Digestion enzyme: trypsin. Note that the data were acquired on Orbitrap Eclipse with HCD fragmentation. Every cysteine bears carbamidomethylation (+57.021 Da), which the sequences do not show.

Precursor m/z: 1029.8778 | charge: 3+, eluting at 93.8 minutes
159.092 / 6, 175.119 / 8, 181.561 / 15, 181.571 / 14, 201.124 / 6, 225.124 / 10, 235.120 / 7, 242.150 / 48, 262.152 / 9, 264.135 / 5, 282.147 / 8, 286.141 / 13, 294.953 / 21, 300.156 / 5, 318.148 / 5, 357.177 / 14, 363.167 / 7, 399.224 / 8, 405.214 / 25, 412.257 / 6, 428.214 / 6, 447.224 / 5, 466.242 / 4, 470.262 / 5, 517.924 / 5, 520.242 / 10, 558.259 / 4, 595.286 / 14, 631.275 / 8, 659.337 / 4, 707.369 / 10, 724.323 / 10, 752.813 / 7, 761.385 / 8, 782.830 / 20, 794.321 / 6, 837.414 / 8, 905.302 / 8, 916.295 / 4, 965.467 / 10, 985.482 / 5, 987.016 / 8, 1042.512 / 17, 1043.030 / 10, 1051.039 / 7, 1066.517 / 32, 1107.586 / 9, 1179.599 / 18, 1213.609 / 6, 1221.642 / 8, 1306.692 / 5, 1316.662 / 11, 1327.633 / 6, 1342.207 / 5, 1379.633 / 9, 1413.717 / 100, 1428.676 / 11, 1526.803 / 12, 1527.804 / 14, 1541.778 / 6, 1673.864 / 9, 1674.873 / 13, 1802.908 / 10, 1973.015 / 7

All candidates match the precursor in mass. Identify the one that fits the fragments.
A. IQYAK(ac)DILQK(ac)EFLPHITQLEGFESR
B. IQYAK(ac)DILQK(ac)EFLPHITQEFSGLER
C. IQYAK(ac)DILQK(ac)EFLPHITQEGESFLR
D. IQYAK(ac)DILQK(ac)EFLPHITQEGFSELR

Answer: A, IQYAK(ac)DILQK(ac)EFLPHITQLEGFESR.

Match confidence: 0.90
Peaks accounted for: y1 +R (175.119), y2 +S (262.152), y5 +GFE (595.286), y6 +E (724.323), y7 +L (837.414), y8 +Q (965.467), y9 +T (1066.517), y10 +I (1179.599), y11 +H (1316.662), y12 +P (1413.717), y12^2+ (707.369), y13 +L (1526.803), y14 +F (1673.864), y15 +E (1802.908), y16 +K(ac) (1973.015), y16^2+ (987.016), y17^2+ +Q (1051.039), y18^2+ +L (1107.586), y20^2+ +DI (1221.642), y21^2+ +K(ac) (1306.692), y22^2+ +A (1342.207), b2 +IQ (242.150), b3 +Y (405.214), b6 +AK(ac)D (761.385), b2-NH3 (225.124), int PH (235.120), int K(ac)E-H2O (282.147), int K(ac)D (286.141), int K(ac)E (300.156), int AK(ac)D (357.177), int QYA (363.167), int K(ac)DI (399.224), int LQK(ac) (412.257), int QK(ac)E (428.214), int K(ac)EF (447.224), int AK(ac)DI (470.262), int YAK(ac)D (520.242), y13 13C (1527.804), y14 13C (1674.873)